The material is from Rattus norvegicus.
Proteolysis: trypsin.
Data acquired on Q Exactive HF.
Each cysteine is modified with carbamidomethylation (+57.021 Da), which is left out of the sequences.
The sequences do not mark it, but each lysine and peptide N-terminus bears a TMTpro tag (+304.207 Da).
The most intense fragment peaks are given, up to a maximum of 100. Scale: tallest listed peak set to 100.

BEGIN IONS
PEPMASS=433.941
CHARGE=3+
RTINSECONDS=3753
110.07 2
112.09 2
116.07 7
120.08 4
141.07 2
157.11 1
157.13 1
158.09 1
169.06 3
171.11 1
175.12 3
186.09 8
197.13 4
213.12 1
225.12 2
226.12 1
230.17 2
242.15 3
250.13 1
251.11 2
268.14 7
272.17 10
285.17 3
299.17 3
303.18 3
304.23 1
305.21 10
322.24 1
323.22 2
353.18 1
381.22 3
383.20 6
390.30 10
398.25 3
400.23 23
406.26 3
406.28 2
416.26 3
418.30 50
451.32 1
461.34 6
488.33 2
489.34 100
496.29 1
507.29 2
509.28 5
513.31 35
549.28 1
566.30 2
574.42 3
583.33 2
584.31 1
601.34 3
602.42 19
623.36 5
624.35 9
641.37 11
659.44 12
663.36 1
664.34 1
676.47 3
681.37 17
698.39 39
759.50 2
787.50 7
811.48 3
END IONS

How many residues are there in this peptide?
Length: 9 residues.

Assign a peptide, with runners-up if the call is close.
LALGQLQRP [high, 99%]

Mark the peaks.
112.09 = imm(R-17), 116.07 = y1, 158.09 = int. GQ-28, 171.11 = int. LG, 186.09 = int. GQ, 242.15 = int. QL, 272.17 = y2, 285.17 = int. QR, 299.17 = int. LGQ, 305.21 = cleaved tag, 383.20 = y3-17, 390.30 = a1, 398.25 = int. LQR, 400.23 = y3, 418.30 = b1, 461.34 = a2, 489.34 = b2, 496.29 = y4-17, 513.31 = y4, 574.42 = a3, 602.42 = b3, 624.35 = y5-17, 641.37 = y5, 659.44 = b4, 681.37 = y6-17, 698.39 = y6, 759.50 = a5, 787.50 = b5, 811.48 = y7